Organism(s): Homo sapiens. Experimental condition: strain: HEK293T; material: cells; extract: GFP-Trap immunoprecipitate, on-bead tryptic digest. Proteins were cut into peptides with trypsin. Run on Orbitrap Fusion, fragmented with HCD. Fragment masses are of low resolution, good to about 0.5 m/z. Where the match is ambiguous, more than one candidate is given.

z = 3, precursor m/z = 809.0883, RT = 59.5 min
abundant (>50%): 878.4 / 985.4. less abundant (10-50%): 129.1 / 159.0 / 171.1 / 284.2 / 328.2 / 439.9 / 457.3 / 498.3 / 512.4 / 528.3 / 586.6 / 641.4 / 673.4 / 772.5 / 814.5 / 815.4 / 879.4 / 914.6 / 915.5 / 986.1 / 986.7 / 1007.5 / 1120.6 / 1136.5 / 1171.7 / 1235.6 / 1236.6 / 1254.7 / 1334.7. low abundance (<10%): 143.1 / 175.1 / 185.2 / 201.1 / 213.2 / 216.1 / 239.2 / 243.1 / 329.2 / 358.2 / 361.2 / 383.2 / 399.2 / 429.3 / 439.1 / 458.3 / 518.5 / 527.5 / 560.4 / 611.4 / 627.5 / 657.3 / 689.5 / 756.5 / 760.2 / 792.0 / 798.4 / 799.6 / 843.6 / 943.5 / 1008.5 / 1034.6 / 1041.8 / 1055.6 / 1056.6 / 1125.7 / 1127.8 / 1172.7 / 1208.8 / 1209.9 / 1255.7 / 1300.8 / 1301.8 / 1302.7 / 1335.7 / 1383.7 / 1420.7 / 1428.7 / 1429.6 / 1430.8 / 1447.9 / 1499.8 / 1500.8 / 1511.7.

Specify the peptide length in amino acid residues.
Length: 23 residues.

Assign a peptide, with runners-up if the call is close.
KSQLPAEGDAGAEWAAAVLKQER (confidence 99%)

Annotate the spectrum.
159.0 (Imm-W); 175.1 (y1); 216.1 (b2); 457.3 (b4); 560.4 (y4); 586.6 (y10^2); 657.3 (y19^3); 673.4 (y5); 756.5 (b15^2); 772.5 (y6); 792.0 (b16^2); 843.6 (y7); 914.6 (y8); 985.4 (y19^2); 1041.8 (y20^2); 1125.7 (b12); 1171.7 (y10); 1172.7 (y10 13C); 1254.7 (b13); 1255.7 (b13 13C); 1300.8 (y11); 1301.8 (y11 13C); 1428.7 (y13); 1499.8 (y14); 1500.8 (y14 13C); 1511.7 (b15)

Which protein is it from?
Mediator of DNA damage checkpoint protein 1 (MDC1, Q14676), residues 597 to 619.

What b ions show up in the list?
b2, b4, b12, b13, b15 and b16.

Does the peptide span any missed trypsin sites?
2 missed: after K1 and K20.